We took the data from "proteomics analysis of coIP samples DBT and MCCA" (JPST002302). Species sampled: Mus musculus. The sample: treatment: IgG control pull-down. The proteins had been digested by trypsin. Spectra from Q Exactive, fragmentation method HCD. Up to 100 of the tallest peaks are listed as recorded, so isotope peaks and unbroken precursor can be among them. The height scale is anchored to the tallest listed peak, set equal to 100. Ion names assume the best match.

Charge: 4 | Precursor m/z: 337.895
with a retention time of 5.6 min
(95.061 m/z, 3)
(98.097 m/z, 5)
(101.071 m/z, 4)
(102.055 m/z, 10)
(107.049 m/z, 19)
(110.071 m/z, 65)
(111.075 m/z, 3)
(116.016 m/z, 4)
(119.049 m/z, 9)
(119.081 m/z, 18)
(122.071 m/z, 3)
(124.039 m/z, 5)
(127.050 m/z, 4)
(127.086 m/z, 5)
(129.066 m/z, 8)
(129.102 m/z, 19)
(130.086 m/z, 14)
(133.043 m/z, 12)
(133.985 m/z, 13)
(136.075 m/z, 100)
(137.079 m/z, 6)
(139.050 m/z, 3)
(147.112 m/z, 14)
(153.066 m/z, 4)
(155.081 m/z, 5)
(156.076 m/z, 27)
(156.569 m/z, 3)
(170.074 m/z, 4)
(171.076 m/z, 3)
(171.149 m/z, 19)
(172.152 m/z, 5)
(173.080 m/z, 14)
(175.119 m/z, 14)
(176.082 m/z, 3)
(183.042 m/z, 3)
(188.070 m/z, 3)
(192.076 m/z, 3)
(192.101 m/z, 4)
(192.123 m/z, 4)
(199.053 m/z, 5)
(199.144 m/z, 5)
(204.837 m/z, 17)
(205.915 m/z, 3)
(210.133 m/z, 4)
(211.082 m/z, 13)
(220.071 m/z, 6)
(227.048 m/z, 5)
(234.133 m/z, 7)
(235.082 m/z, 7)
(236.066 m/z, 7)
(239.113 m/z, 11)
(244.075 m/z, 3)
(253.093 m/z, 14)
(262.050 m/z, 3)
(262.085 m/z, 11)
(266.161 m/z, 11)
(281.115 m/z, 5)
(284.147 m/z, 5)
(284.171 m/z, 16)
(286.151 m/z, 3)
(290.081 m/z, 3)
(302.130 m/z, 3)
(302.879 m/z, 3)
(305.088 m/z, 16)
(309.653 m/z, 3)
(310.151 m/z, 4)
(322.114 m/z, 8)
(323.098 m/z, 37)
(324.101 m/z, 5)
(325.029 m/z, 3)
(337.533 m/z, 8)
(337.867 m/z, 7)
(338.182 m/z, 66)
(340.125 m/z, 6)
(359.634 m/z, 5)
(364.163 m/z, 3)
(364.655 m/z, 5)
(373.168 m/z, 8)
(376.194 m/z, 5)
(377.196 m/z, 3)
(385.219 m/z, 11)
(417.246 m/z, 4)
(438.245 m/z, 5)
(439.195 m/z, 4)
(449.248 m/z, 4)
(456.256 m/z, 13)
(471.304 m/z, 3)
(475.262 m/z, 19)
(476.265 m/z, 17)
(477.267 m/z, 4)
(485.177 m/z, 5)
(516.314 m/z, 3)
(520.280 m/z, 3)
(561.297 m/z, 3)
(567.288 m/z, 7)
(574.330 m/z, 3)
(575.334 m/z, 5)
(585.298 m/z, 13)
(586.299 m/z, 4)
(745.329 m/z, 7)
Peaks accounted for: y1 +K = 147.112 | y2 +H = 284.171 | y3 +T = 385.219 | y4 +A = 456.256 | y5 +E = 585.298 | y6 +C[Carbamidomethyl] = 745.329 | y6(2+) = 373.168 | b2 +HN[Deamidated] = 253.093 | b2(2+) = 127.050 | b3 +S = 340.125 | y1-H2O = 129.102 | y1-NH3 = 130.086 | y2-H2O = 266.161 | y4-H2O = 438.245 | y5-H2O = 567.288 | y5-H2O(2+) = 284.147 | y6-H2O(2+) = 364.163 | y6-NH3(2+) = 364.655 | b2-H2O = 235.082 | b2-NH3 = 236.066 | b3-H2O = 322.114 | b3-NH3 = 323.098 | b4-H2O = 485.177 | int(TH) = 239.113 | int(TC[Carbamidomethyl]-H2O) = 244.075 | int(TC[Carbamidomethyl]) = 262.085 | int(C[Carbamidomethyl]E) = 290.081 | int(ATH) = 310.151 | int(EATH) = 439.195 | immonium E = 102.055 | immonium H = 110.071 | immonium C(cam) = 133.043 | immonium Y = 136.075 | immonium H 13C = 111.075 | immonium Y 13C = 137.079 | b3-NH3 13C = 324.101 | y5 13C = 586.299
Sequences that fit:
  HN[Deamidated]SYTC[Carbamidomethyl]EATHK | 90%
Chemical formula: C55H81N17O21S
Calculated mass: 1347.5514 Da
Intensity explained: 50%
Bond coverage: 8 of 10
Observed mass: 1347.551 Da